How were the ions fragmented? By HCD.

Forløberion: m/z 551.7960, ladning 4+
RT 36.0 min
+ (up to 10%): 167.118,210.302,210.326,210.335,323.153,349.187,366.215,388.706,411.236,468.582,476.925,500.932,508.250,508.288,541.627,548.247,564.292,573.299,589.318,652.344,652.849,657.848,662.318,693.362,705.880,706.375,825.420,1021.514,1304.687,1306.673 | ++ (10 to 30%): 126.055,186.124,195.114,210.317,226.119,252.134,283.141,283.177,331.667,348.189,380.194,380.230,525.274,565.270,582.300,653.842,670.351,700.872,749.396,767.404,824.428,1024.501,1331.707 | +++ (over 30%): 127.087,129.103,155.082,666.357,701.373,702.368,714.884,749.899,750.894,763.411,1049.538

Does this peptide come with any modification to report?
None.

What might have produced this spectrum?
GNKPQGPPPPGKPQGPPPQGGSK
P(correct): 0.98

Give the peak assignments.
* 127.09 = int GP-CO
* 129.10 = y1-H2O
* 155.08 = int GP
* 167.12 = int PP-CO
* 186.12 = int GK
* 195.11 = int PP
* 226.12 = int PQ
* 252.13 = int GPP
* 283.14 = b3-NH3
* 283.18 = int PGK
* 331.67 = b7-NH3 2+
* 348.19 = y4
* 349.19 = int GPPP
* 380.19 = b4-NH3
* 380.23 = int PPGK
* 388.71 = b8 2+
* 411.24 = int KPQG
* 476.93 = y15 3+
* 508.25 = b5-NH3
* 508.29 = int PGKPQ
* 525.27 = b5
* 541.63 = y17 3+
* 564.29 = b6-H2O
* 565.27 = b6-NH3
* 573.30 = y6
* 582.30 = b6
* 589.32 = y12 2+
* 652.34 = y7-H2O
* 657.85 = y14-NH3 2+
* 666.36 = y14 2+
* 670.35 = y7
* 705.88 = y15-H2O 2+
* 706.38 = y15-NH3 2+
* 714.88 = y15 2+
* 749.40 = y8-H2O
* 763.41 = y16 2+
* 767.40 = y8
* 824.43 = y9
* 1049.54 = y11
* 1331.71 = y14

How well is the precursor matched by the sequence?
The error is +2.3 ppm relative to the theoretical m/z of 551.7947.